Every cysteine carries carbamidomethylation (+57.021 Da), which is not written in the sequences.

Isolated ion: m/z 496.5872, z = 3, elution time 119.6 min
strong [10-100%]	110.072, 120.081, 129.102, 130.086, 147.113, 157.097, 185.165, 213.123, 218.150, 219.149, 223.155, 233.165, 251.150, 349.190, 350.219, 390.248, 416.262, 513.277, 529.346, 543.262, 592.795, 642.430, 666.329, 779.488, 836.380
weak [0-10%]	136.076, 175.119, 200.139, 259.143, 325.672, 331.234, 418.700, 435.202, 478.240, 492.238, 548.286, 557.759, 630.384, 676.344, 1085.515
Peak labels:
* 147.113 = y1 +K
* 218.150 = y2 +A
* 349.190 = y3 +M
* 1085.515 = y9
* 543.262 = y9²⁺
* 592.795 = y10²⁺ +V
* 666.329 = y11²⁺ +F
* 157.097 = b1 +[+43.0058]-I
* 130.086 = y1-NH3
* 200.139 = y2-H2O
* 129.102 = a1
* 110.072 = imm. H
* 120.081 = imm. F
Candidate: [+43.0058]-IFVNDDRHVMAK (99%)
Mods: carbamylation on the N-terminus
Chemical formula: C64H102N20O19S
Error: +3.1 ppm
Share of listed intensity explained: 47%
Protein match: Interleukin enhancer-binding factor 3 (ILF3, Q12906)
Residues: 6-17
Taxon: Homo sapiens
Order not shown by the fragments: N4-V9

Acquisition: The sample was sourced from Homo sapiens. The enzyme used for digestion was trypsin. MS/MS fragmentation: HCD.